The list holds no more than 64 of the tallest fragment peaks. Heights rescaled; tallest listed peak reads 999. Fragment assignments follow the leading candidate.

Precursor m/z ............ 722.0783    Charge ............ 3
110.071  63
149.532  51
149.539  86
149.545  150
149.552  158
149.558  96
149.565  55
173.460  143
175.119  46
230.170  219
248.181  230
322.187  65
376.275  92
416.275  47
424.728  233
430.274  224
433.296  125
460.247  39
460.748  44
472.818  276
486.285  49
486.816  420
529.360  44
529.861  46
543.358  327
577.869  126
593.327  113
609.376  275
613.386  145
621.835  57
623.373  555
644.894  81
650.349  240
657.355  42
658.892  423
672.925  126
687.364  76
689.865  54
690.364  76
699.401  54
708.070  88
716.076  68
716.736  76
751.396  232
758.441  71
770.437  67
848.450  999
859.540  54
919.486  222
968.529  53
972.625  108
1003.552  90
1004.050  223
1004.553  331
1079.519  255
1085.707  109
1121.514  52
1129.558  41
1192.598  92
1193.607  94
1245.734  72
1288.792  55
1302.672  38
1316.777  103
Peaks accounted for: 848.450 -> y6; 623.373 -> b7 2+; 658.892 -> b8 2+; 486.816 -> b5 2+; 543.358 -> b6 2+; 1079.519 -> y8; 650.349 -> y4; 424.728 -> y6 2+; 751.396 -> y5; 430.274 -> b4 2+; 919.486 -> y7; 230.170 -> whole tag; 433.296 -> y2; 593.327 -> y3; 1085.707 -> b6; 972.625 -> b5; 1316.777 -> b8; 1193.607 -> y9 13C; 1192.598 -> y9; 376.275 -> y1; 1245.734 -> b7; 716.076 -> precursor-H2O 3+; 859.540 -> b4; 460.748 -> y7 2+ 13C; 460.247 -> y7 2+
Possible sequences:
  [TMT6plex]-GK[TMT6plex]NTIIC[Carbamidomethyl]APTGC[Carbamidomethyl]GK[TMT6plex] | very strong, 99%
PTMs: a TMT 6/10/11-plex tag on the N-terminus, a TMT 6/10/11-plex tag on K2, carbamidomethylation on C7, carbamidomethylation on C12 and a TMT 6/10/11-plex tag on K14; Monoisotopic mass: 2163.2113 Da; Precursor mass error: +0.8 ppm; Share of listed intensity explained: 58%; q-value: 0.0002; Protein: Antiviral innate immune response receptor RIG-I (RIGI, O95786); Residues: 257-270; Protein's organism: Homo sapiens; Precursor neutral mass: 2163.213 Da

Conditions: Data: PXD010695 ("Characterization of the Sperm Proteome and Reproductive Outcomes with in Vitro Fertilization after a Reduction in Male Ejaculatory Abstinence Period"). organism=Homo sapiens. The sample: material: sperm from semen; clinical group: normal. The proteins underwent trypsin digestion. These are HCD spectra acquired on Orbitrap Fusion.